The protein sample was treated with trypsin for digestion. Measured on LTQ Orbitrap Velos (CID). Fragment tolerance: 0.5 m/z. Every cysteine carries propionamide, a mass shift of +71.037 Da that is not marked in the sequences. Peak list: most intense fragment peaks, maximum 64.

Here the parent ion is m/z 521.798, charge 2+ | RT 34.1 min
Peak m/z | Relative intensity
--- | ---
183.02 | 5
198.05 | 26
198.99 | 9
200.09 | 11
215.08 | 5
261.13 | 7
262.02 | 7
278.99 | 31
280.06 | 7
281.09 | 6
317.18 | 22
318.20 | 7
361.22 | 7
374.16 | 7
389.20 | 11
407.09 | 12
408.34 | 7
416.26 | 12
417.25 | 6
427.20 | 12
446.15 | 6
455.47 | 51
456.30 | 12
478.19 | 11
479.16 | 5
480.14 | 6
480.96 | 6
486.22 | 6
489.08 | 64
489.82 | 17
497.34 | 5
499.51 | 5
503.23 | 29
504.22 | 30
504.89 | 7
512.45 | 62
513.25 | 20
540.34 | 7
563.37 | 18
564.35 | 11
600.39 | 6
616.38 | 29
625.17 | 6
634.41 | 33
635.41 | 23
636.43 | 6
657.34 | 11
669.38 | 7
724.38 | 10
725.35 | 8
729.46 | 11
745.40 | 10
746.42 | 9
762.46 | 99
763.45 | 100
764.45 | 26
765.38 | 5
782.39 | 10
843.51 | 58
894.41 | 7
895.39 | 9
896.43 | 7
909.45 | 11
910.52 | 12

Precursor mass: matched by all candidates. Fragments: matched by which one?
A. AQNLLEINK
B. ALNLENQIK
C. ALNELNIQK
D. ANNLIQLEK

A. b and y ions matched in the spectrum: 13 for A, 2 for B, 2 for C and 3 for D.

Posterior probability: 99%
Identified fragments:
b2-NH3: 183.02
b2: 200.09
y2: 261.13
y3: 374.16
b4: 427.20
y4: 503.23
precursor-H2O^2: 512.45
b5: 540.34
y5: 616.38
b6: 669.38
y6: 729.46
b7: 782.39
y7: 843.51